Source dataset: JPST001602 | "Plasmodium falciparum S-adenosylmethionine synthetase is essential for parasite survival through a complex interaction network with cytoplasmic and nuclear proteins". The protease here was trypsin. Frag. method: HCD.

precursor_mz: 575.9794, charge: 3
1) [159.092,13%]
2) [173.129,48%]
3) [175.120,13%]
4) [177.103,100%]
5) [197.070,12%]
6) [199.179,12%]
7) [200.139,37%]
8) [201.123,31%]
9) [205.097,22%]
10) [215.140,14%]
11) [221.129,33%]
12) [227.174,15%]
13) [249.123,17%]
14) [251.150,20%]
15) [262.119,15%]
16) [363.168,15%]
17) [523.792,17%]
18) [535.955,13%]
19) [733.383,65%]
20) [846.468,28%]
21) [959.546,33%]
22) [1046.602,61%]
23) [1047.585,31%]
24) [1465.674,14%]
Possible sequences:
1) GFTFNISLLSDDIKR - 0.90
Monoisotopic mass: 1724.9097 Da
Precursor error: +3.8 ppm
Bonds covered: 6 of 14
Assignments:
1) [159.092,13%] (none)
2) [173.129,48%] (IS-CO internal)
3) [175.120,13%] (y1+)
4) [177.103,100%] (a2+)
5) [197.070,12%] (none)
6) [199.179,12%] (LL-CO internal)
7) [200.139,37%] (y3-NH3++)
8) [201.123,31%] (IS internal)
9) [205.097,22%] (b2+)
10) [215.140,14%] (none)
11) [221.129,33%] (FT-CO internal)
12) [227.174,15%] (LL internal)
13) [249.123,17%] (FT internal)
14) [251.150,20%] (none)
15) [262.119,15%] (FN internal)
16) [363.168,15%] (TFN internal)
17) [523.792,17%] (y9++)
18) [535.955,13%] (none)
19) [733.383,65%] (y6+)
20) [846.468,28%] (y7+)
21) [959.546,33%] (y8+)
22) [1046.602,61%] (y9+)
23) [1047.585,31%] (none)
24) [1465.674,14%] (none)